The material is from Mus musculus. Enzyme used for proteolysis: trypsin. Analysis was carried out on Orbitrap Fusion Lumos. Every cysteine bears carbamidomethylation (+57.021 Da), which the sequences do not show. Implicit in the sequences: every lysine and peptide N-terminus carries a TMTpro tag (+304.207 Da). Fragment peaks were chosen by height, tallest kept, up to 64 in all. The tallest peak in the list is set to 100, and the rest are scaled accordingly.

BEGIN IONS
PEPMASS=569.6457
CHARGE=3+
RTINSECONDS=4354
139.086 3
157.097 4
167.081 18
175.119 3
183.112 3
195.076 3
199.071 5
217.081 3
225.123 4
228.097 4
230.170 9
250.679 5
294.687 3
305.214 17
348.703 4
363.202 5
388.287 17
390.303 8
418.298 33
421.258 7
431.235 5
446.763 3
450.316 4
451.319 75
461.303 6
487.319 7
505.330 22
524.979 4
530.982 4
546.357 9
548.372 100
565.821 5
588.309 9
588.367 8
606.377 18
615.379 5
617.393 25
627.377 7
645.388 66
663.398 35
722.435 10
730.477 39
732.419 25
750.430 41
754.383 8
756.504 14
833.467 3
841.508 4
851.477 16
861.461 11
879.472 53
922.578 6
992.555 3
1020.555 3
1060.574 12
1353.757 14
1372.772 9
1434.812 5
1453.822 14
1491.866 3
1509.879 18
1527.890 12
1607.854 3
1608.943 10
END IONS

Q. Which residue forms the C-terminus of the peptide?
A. K, lysine.

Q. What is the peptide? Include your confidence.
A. LSTGSELS(ph)PK
Match confidence: 0.99
Alternative assignments: nothing close

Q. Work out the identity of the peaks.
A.
internal SE-18	199.071
internal SE	217.081
tag ion	305.214
a1	390.303
b1	418.298
y1	451.319
b2-18	487.319
b2	505.330
y2	548.372
b3-18	588.367
b3	606.377
y3-98	617.393
b4-18	645.388
b4	663.398
a5	722.435
y4-98	730.477
b5-18	732.419
b5	750.430
a6	851.477
b6-18	861.461
b6	879.472
b7	992.555

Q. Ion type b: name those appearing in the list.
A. b1, b2, b3, b4, b5, b6 and b7.

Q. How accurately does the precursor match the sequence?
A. Referenced to the computed m/z of 569.6456, the error is +0.2 ppm.